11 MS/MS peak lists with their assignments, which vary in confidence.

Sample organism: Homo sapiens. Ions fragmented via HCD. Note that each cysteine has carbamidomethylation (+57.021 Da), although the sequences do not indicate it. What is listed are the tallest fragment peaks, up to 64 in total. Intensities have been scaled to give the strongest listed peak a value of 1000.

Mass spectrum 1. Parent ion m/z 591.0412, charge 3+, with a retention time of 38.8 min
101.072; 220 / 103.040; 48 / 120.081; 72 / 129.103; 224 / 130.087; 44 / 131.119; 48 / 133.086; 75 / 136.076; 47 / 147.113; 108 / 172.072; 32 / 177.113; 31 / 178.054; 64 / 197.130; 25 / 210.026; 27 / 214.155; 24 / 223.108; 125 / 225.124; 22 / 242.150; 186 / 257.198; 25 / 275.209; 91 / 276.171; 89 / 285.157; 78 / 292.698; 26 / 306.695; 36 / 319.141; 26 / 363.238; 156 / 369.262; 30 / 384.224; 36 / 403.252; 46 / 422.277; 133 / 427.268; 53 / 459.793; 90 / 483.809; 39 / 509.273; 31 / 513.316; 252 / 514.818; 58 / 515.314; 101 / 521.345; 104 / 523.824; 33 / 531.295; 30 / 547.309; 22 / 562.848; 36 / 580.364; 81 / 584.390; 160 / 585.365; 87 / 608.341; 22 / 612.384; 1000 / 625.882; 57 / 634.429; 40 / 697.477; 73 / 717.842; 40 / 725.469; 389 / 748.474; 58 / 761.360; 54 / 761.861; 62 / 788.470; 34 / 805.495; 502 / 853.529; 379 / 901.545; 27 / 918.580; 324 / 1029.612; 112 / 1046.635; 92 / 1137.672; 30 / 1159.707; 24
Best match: RVISGVLQLGNIVFKK
Confidence in the match: 0.99
Other contenders: nothing close
PTMs: none
Error: +7.8 ppm
Matched intensity: 86%
Assigned peaks: [(101.072, "Q immonium"), (120.081, "F immonium"), (129.103, "y1-H2O"), (130.087, "y1-NH3"), (147.113, "y1"), (172.072, "internal-GN"), (214.155, "internal-LQ-CO"), (242.150, "internal-LQ"), (257.198, "y2-H2O"), (275.209, "y2"), (276.171, "internal-FK"), (285.157, "internal-LGN"), (306.695, "b6^2"), (363.238, "b7^2"), (369.262, "b3"), (384.224, "internal-GNIV"), (403.252, "y7^2"), (422.277, "y3"), (427.268, "b8^2"), (459.793, "y8^2"), (483.809, "b9^2"), (513.316, "b5"), (515.314, "y9-NH3^2"), (521.345, "y4"), (523.824, "y9^2"), (580.364, "y10^2"), (584.390, "a6"), (585.365, "prec-NH3^3"), (612.384, "b6"), (625.882, "b12^2"), (634.429, "y5"), (697.477, "a7"), (725.469, "b7"), (748.474, "y6"), (788.470, "y7-NH3"), (805.495, "y7"), (853.529, "b8"), (901.545, "y8-NH3"), (918.580, "y8"), (1029.612, "y9-NH3"), (1046.635, "y9"), (1137.672, "b11")]

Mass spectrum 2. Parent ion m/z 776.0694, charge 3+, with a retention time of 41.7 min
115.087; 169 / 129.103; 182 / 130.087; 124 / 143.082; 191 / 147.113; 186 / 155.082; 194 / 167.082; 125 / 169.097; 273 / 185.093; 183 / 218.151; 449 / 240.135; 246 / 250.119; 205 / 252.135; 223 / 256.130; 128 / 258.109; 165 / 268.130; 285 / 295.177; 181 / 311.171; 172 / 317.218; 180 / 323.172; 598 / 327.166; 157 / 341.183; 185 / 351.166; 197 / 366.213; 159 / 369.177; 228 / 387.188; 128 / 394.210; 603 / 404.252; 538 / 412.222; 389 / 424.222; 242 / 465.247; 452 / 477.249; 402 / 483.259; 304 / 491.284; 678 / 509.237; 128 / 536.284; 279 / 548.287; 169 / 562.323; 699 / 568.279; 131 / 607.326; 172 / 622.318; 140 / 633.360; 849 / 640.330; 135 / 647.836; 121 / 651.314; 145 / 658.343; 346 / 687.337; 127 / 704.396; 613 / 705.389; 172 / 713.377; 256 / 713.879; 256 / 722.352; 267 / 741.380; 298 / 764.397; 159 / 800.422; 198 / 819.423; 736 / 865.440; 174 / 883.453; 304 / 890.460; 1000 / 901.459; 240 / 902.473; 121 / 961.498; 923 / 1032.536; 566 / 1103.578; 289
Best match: AAPSTTSALTPGPAAAAADAAASSVAK
Confidence in the match: 0.99
Other contenders: nothing close
PTMs: none
Error: +2.2 ppm
Matched intensity: 70%
Assigned peaks: [(115.087, "a2"), (129.103, "y1-H2O"), (130.087, "y1-NH3"), (143.082, "b2"), (147.113, "y1"), (155.082, "internal-PG"), (167.082, "internal-PS-H2O"), (169.097, "internal-AP"), (185.093, "internal-PS"), (218.151, "y2"), (240.135, "b3"), (252.135, "internal-PGP"), (256.130, "internal-APS"), (258.109, "internal-AAD"), (311.171, "internal-PAAA"), (317.218, "y3"), (323.172, "internal-PGPA"), (327.166, "b4"), (387.188, "internal-PSTT"), (394.210, "internal-PGPAA"), (404.252, "y4"), (465.247, "internal-PGPAAA"), (491.284, "y5"), (562.323, "y6"), (633.360, "y7"), (687.337, "b8"), (704.396, "y8"), (713.377, "y17^2"), (713.879, "y17^2 iso1"), (800.422, "b9"), (819.423, "y9"), (883.453, "b10-H2O"), (890.460, "y10"), (901.459, "b10"), (961.498, "y11"), (1032.536, "y12"), (1103.578, "y13")]

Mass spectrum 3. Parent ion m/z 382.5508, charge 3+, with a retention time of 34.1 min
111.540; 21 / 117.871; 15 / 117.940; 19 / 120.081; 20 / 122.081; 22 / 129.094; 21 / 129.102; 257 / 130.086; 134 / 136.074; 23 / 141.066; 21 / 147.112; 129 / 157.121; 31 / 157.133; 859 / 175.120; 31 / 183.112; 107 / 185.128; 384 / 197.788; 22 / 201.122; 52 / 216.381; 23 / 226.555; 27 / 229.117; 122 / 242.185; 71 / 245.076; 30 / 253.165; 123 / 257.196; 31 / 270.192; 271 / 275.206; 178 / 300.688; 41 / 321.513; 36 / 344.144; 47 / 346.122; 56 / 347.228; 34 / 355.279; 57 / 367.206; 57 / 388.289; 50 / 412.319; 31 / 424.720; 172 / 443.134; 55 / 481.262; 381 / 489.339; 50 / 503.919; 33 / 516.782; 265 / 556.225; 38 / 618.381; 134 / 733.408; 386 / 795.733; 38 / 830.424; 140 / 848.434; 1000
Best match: LALDDETLKK
Confidence in the match: 0.99
Other contenders: nothing close
PTMs: none
Error: -2.9 ppm
Matched intensity: 82%
Assigned peaks: [(129.102, "y1-H2O"), (130.086, "y1-NH3"), (147.112, "y1"), (157.133, "a2"), (185.128, "b2"), (201.122, "internal-LD-CO"), (229.117, "internal-LD"), (242.185, "internal-LK"), (245.076, "internal-DE"), (257.196, "y2-H2O"), (275.206, "y2"), (300.688, "y5-H2O^2"), (344.144, "internal-LDD"), (346.122, "internal-DET"), (367.206, "y6^2"), (388.289, "y3"), (424.720, "y7^2"), (481.262, "y8^2"), (489.339, "y4"), (516.782, "y9^2"), (618.381, "y5"), (733.408, "y6"), (830.424, "y7-H2O"), (848.434, "y7")]

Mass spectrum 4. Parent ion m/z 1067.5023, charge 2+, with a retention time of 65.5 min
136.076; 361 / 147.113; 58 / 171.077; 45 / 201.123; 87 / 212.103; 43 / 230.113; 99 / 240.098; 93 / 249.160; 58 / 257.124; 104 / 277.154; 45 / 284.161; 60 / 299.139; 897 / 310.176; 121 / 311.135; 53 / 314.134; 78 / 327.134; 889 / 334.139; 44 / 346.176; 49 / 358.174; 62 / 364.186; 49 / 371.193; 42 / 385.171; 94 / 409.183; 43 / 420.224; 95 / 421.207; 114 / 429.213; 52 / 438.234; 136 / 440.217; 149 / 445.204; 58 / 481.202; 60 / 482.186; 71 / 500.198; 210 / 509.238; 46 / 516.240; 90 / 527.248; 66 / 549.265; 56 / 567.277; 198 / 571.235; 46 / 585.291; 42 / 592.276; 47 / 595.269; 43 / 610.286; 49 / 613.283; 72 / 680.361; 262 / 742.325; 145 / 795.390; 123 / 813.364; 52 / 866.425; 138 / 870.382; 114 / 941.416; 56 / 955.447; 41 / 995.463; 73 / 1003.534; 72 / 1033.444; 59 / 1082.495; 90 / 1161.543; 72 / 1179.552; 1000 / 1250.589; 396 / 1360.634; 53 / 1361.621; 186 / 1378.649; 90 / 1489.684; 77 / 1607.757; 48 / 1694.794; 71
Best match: YYISTQQAPSEADLEQYK
Confidence in the match: 0.99
Other contenders: nothing close
PTMs: none
Error: -0.1 ppm
Matched intensity: 85%
Assigned peaks: [(136.076, "Y immonium"), (147.113, "y1"), (201.123, "internal-IS"), (212.103, "internal-TQ-H2O"), (230.113, "internal-TQ"), (249.160, "internal-YI-CO"), (257.124, "internal-QQ"), (277.154, "internal-YI"), (299.139, "a2"), (310.176, "y2"), (314.134, "internal-PSE"), (327.134, "b2"), (346.176, "internal-YIS-H2O"), (358.174, "internal-TQQ"), (364.186, "internal-YIS"), (371.193, "internal-LEQ"), (385.171, "internal-APSE"), (420.224, "y3-H2O"), (421.207, "y3-NH3"), (438.234, "y3"), (440.217, "b3"), (445.204, "internal-STQQ"), (500.198, "internal-PSEAD"), (509.238, "b4-H2O"), (527.248, "b4"), (549.265, "y4-H2O"), (567.277, "y4"), (610.286, "b5-H2O"), (613.283, "internal-PSEADL"), (680.361, "y5"), (795.390, "y6"), (866.425, "y7"), (955.447, "b8"), (995.463, "y8"), (1082.495, "y9"), (1161.543, "y10-H2O"), (1179.552, "y10"), (1250.589, "y11"), (1360.634, "y12-H2O"), (1361.621, "y12-NH3"), (1378.649, "y12"), (1489.684, "y13-NH3"), (1607.757, "y14"), (1694.794, "y15")]

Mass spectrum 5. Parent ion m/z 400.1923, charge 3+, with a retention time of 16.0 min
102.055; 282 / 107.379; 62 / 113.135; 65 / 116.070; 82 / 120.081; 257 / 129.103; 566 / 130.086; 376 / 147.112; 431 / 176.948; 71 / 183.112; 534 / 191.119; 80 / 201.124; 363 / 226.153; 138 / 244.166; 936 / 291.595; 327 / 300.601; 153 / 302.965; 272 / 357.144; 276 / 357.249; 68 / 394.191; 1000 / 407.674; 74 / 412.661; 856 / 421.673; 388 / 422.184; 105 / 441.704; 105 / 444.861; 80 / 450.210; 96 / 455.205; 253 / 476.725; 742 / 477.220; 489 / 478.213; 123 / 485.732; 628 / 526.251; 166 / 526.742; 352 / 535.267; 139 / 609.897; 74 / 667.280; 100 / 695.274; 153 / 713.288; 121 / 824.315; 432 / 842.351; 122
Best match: [Acetyl]-SCLTCKYPK
Confidence in the match: 0.55
Other contenders: nothing close
Assigned peaks: [(102.055, "a1"), (129.103, "y1-H2O"), (130.086, "y1-NH3"), (147.112, "y1"), (226.153, "y2-H2O"), (244.166, "y2"), (394.191, "prec-H2O^3"), (478.213, "b7^2"), (526.251, "y8-H2O^2"), (526.742, "y8-NH3^2"), (535.267, "y8^2")]

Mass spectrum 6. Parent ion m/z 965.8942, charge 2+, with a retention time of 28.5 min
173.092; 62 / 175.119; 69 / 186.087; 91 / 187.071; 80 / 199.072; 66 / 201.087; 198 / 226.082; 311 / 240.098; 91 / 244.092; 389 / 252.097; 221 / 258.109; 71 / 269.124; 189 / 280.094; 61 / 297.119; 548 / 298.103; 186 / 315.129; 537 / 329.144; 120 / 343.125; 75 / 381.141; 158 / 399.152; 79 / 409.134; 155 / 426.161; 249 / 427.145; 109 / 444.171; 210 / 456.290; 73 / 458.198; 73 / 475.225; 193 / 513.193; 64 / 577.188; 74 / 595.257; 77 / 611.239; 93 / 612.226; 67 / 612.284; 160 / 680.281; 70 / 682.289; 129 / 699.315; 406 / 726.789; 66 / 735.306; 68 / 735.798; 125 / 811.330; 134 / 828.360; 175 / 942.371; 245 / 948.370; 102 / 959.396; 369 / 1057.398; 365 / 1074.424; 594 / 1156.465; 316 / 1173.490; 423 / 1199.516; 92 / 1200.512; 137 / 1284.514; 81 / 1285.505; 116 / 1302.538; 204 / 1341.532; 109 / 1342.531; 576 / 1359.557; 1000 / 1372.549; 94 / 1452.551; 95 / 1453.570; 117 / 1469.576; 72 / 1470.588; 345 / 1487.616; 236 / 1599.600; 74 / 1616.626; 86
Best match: ENAEQGEVDMESHRN[Deamidated]AN
Confidence in the match: 0.99
Other contenders: nothing close
PTMs: deamidation on N15
Error: -1.1 ppm
Matched intensity: 81%
Assigned peaks: [(173.092, "internal-AE-CO"), (186.087, "y2-H2O"), (187.071, "y2-NH3"), (201.087, "internal-AE"), (226.082, "b2-H2O"), (240.098, "internal-EQ-H2O"), (244.092, "b2"), (258.109, "internal-EQ"), (297.119, "b3-H2O"), (298.103, "b3-NH3"), (315.129, "b3"), (329.144, "internal-AEQ"), (426.161, "b4-H2O"), (427.145, "b4-NH3"), (444.171, "b4"), (458.198, "y4-NH3"), (475.225, "y4"), (595.257, "y5-NH3"), (611.239, "b6-H2O"), (612.226, "b6-NH3"), (612.284, "y5"), (680.281, "y12^2"), (682.289, "y6-NH3"), (699.315, "y6"), (735.306, "y13-H2O^2"), (735.798, "y13-NH3^2"), (811.330, "y7-NH3"), (828.360, "y7"), (942.371, "y8-NH3"), (959.396, "y8"), (1057.398, "y9-NH3"), (1074.424, "y9"), (1156.465, "y10-NH3"), (1173.490, "y10"), (1284.514, "y11-H2O"), (1285.505, "y11-NH3"), (1302.538, "y11"), (1342.531, "y12-NH3"), (1359.557, "y12"), (1470.588, "y13-NH3"), (1487.616, "y13")]

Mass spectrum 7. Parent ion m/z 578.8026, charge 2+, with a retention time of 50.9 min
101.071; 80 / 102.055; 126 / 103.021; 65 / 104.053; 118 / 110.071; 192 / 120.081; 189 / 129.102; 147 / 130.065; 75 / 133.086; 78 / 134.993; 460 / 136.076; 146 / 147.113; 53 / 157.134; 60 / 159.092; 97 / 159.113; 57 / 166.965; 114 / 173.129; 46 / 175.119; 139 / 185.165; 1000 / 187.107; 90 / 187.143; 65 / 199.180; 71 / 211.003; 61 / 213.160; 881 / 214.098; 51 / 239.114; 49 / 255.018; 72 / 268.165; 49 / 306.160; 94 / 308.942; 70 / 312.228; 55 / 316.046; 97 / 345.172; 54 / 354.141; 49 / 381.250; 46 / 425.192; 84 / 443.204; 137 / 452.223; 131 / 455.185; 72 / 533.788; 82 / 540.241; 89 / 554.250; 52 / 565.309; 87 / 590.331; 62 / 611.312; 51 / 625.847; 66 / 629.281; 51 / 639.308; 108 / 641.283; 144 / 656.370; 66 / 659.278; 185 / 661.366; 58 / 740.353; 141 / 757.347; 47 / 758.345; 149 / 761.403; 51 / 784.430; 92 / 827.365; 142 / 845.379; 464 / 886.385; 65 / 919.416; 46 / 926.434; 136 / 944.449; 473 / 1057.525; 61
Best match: VLVSVSEHTW
Confidence in the match: 0.99
Other contenders: nothing close
PTMs: none
Error: -1.5 ppm
Matched intensity: 54%
Assigned peaks: [(102.055, "E immonium"), (110.071, "H immonium"), (159.092, "W immonium"), (159.113, "internal-VS-CO"), (185.165, "a2"), (187.107, "internal-VS"), (213.160, "b2"), (239.114, "internal-HT"), (312.228, "b3"), (354.141, "internal-SEH"), (381.250, "b4-H2O"), (425.192, "y3-H2O"), (443.204, "y3"), (455.185, "internal-SEHT"), (659.278, "y5"), (758.345, "y6"), (827.365, "y7-H2O"), (845.379, "y7"), (926.434, "y8-H2O"), (944.449, "y8"), (1057.525, "y9")]

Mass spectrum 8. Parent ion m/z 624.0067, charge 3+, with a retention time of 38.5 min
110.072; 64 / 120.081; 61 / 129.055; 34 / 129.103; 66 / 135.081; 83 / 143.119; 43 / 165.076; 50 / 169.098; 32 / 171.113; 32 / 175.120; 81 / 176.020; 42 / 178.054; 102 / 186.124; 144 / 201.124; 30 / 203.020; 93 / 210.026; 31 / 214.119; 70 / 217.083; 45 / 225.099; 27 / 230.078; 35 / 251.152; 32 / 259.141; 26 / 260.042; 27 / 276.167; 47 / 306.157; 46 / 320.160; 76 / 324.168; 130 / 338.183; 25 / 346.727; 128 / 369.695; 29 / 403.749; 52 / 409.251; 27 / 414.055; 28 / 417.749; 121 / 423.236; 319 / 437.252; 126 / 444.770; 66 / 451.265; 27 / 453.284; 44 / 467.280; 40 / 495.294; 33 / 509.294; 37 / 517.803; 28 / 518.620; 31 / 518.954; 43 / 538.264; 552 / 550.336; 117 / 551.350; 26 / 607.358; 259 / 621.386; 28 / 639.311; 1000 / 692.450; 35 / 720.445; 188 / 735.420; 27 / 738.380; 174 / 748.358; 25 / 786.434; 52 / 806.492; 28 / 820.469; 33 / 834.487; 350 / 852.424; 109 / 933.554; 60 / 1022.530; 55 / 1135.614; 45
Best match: [Acetyl]-QKVSHLLGINVTDFTR
Confidence in the match: 0.90
Other contenders: nothing close
PTMs: acetylation on the N-terminus
Error: -6.7 ppm
Matched intensity: 63%
Assigned peaks: [(110.072, "H immonium"), (120.081, "F immonium"), (143.119, "internal-LG-CO"), (171.113, "internal-LG"), (175.120, "y1"), (186.124, "internal-NV-CO"), (201.124, "internal-VT"), (214.119, "internal-NV"), (217.083, "internal-TD"), (225.099, "internal-SH"), (251.152, "internal-HL"), (259.141, "y2-NH3"), (276.167, "y2"), (306.157, "internal-VSH-H2O"), (320.160, "y5^2"), (324.168, "internal-VSH"), (338.183, "internal-SHL"), (369.695, "y6^2"), (423.236, "y3"), (437.252, "internal-VSHL"), (451.265, "internal-SHLL"), (538.264, "y4"), (607.358, "b11-H2O^2"), (639.311, "y5"), (735.420, "b6"), (738.380, "y6"), (786.434, "y14^2"), (852.424, "y7"), (1022.530, "y9"), (1135.614, "y10")]

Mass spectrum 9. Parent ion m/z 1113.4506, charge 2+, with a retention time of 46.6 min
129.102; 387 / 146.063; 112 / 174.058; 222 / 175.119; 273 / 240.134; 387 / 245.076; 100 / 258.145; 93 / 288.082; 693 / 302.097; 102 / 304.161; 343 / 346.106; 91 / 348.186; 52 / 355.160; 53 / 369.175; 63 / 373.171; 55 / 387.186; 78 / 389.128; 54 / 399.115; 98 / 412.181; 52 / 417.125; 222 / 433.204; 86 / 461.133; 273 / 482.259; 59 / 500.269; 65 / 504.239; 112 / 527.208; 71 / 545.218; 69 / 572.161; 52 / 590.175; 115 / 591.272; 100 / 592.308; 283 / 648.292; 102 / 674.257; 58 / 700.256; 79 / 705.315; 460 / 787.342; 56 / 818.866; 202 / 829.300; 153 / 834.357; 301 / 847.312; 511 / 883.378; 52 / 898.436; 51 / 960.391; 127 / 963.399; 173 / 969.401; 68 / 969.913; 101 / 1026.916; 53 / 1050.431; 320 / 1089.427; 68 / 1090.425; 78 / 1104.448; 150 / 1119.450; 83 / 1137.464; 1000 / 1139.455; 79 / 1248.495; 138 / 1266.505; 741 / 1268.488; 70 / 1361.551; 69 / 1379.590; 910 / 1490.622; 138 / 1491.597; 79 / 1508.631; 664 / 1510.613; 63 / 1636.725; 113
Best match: [Acetyl]-MDGDEKELESSEEGGSAEER
Confidence in the match: 0.99
Other contenders: nothing close
PTMs: acetylation on the N-terminus
Error: -2.1 ppm
Matched intensity: 84%
Assigned peaks: [(146.063, "a1"), (174.058, "b1"), (175.119, "y1"), (240.134, "internal-EK-H2O"), (245.076, "internal-DE"), (258.145, "internal-EK"), (288.082, "internal-DGD"), (302.097, "internal-GDE"), (304.161, "y2"), (346.106, "b3"), (355.160, "internal-DEK-H2O"), (369.175, "internal-EKE-H2O"), (373.171, "internal-DEK"), (387.186, "internal-EKE"), (417.125, "internal-DGDE"), (433.204, "y3"), (461.133, "b4"), (500.269, "internal-EKEL"), (504.239, "y4"), (572.161, "b5-H2O"), (590.175, "b5"), (591.272, "y5"), (648.292, "y6"), (700.256, "b6-H2O"), (705.315, "y7"), (818.866, "y15^2"), (829.300, "b7-H2O"), (834.357, "y8"), (847.312, "b7"), (960.391, "b8"), (963.399, "y9"), (1026.916, "y19^2"), (1050.431, "y10"), (1104.448, "prec-H2O^2"), (1119.450, "y11-H2O"), (1137.464, "y11"), (1248.495, "y12-H2O"), (1266.505, "y12"), (1379.590, "y13"), (1490.622, "y14-H2O"), (1491.597, "y14-NH3"), (1508.631, "y14"), (1636.725, "y15")]

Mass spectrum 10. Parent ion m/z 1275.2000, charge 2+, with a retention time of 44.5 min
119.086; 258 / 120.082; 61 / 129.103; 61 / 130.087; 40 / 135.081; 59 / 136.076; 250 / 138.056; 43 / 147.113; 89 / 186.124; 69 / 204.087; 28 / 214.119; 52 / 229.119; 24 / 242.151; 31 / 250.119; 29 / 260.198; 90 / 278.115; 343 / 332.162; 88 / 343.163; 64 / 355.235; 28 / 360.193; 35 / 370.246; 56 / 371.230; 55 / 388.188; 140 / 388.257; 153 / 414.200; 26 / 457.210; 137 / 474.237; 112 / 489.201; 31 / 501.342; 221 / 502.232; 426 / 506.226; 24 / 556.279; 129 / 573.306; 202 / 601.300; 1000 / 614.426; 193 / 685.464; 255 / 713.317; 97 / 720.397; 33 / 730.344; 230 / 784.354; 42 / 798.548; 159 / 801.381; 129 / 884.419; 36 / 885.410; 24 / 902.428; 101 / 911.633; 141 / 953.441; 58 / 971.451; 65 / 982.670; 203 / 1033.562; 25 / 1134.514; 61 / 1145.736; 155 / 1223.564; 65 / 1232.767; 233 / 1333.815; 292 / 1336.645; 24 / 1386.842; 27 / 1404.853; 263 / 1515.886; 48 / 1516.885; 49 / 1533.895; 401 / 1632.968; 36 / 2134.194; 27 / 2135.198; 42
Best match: DPGKQ[Deamidated]LYNVEATSYALLALLQLK
Confidence in the match: 0.50
Other contenders: DPGKQLYN[Deamidated]VEATSYALLALLQLK, probability 0.40; DPGKQLYNVEATSYALLALLQLK selected as M+1, probability 0.05
Assigned peaks for the leading candidate: [(129.103, "y1-H2O"), (130.087, "y1-NH3"), (136.076, "Y immonium"), (147.113, "y1"), (186.124, "internal-GK"), (214.119, "internal-NV"), (229.119, "internal-VE"), (242.151, "internal-LQ"), (250.119, "internal-YN-CO"), (260.198, "y2"), (278.115, "internal-YN"), (343.163, "internal-NVE"), (355.235, "internal-LLQ"), (370.246, "y3-H2O"), (371.230, "y3-NH3"), (388.257, "y3"), (414.200, "internal-NVEA"), (501.342, "y4"), (506.226, "internal-YNVE"), (614.426, "y5"), (685.464, "y6"), (798.548, "y7"), (911.633, "y8"), (982.670, "y9"), (1145.736, "y10"), (1232.767, "y11"), (1333.815, "y12"), (1386.842, "y13-H2O"), (1404.853, "y13"), (1515.886, "y14-H2O"), (1516.885, "y14-H2O iso1"), (1533.895, "y14"), (1632.968, "y15"), (2134.194, "y19-H2O"), (2135.198, "y19-H2O iso1")]

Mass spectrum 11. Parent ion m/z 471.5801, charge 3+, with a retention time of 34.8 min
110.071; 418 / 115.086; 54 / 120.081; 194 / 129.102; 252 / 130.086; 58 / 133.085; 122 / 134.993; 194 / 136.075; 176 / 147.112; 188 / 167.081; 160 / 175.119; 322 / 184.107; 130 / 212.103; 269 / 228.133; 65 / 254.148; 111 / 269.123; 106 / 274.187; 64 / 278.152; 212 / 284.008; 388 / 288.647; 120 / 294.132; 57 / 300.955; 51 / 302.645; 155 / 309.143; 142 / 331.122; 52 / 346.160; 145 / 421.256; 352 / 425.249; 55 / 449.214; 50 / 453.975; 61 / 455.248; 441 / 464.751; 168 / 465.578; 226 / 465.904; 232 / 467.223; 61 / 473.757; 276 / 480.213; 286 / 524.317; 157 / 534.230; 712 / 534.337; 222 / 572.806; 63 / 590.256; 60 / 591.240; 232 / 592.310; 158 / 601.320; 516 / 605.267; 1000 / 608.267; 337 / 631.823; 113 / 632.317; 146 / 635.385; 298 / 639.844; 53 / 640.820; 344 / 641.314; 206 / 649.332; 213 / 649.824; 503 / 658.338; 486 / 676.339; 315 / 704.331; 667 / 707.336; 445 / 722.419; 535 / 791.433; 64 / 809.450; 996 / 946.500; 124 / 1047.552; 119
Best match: PNGPTHSSTLFVR
Confidence in the match: 0.99
Other contenders: nothing close
PTMs: none
Error: -1.7 ppm
Matched intensity: 49%
Assigned peaks: [(110.071, "H immonium"), (120.081, "F immonium"), (175.119, "y1"), (184.107, "a2"), (212.103, "b2"), (269.123, "b3"), (274.187, "y2"), (294.132, "b6-NH3^2"), (302.645, "b6^2"), (346.160, "b7^2"), (421.256, "y3"), (449.214, "b5-H2O"), (464.751, "y8-H2O^2"), (465.578, "prec-H2O^3"), (465.904, "prec-NH3^3"), (467.223, "b5"), (473.757, "y8^2"), (534.337, "y4"), (572.806, "y10^2"), (592.310, "y11-H2O^2"), (601.320, "y11^2"), (635.385, "y5"), (649.332, "y12-H2O^2"), (649.824, "y12-NH3^2"), (658.338, "y12^2"), (722.419, "y6"), (791.433, "y7-H2O"), (809.450, "y7"), (946.500, "y8"), (1047.552, "y9")]